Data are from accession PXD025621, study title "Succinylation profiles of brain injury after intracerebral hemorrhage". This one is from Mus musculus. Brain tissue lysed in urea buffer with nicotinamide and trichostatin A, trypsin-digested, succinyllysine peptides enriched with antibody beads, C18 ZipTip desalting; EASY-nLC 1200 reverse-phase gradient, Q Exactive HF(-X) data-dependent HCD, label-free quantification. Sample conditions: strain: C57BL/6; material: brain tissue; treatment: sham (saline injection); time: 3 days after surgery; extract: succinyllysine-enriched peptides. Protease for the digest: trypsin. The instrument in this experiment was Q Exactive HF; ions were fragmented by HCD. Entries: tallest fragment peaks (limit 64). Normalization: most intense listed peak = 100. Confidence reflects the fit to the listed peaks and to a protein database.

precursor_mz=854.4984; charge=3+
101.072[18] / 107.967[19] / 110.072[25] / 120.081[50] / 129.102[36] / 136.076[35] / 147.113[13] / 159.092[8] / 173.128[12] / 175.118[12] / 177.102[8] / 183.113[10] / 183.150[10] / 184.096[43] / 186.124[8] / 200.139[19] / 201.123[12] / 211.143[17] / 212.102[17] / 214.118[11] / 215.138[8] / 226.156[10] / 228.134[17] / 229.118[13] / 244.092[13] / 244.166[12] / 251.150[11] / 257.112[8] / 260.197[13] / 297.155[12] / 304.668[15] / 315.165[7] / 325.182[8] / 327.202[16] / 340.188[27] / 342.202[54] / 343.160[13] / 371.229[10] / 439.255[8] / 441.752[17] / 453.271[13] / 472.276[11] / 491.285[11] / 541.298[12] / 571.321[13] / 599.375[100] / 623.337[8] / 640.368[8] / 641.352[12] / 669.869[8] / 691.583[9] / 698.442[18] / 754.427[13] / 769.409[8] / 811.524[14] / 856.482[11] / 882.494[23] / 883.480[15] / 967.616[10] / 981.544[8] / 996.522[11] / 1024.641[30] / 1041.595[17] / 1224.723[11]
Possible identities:
1. IK(+100.02)PTTLQVENISIGGVLVPLELK (prob. 99%)
Modified residues: succinylation on K2
Calculated monoisotopic mass: 2560.4728 Da
Precursor mass error: +0.2 ppm
Intensity explained: 51%
Backbone bonds with an ion: 13 of 22
Protein: CB1 cannabinoid receptor-interacting protein 1 (Cnrip1, Q5M8N0)
Protein's organism: Mus musculus
Order not fixed by the main ion series: I1-K2, E9-I13, G15-V16, P19-E21
Fragment assignments: Imm-Q 101.072, y1-H2O 129.102, y1 147.113, internal GGV 214.118, internal IGG 228.134, y2 260.197, internal NIS-H2O 297.155, internal NIS 315.165, internal IGGV 327.202, internal PLE 340.188, b2 342.202, internal VEN 343.160, y3-H2O 371.229, b3 439.255, b7 2+ 441.752, internal PLEL 453.271, b8 2+ 491.285, internal PTTLQ 541.298, y5 599.375, b5-H2O 623.337, internal PTTLQV 640.368, b5 641.352, y6 698.442, b6 754.427, y7 811.524, b7 882.494, y9 967.616, y10 1024.641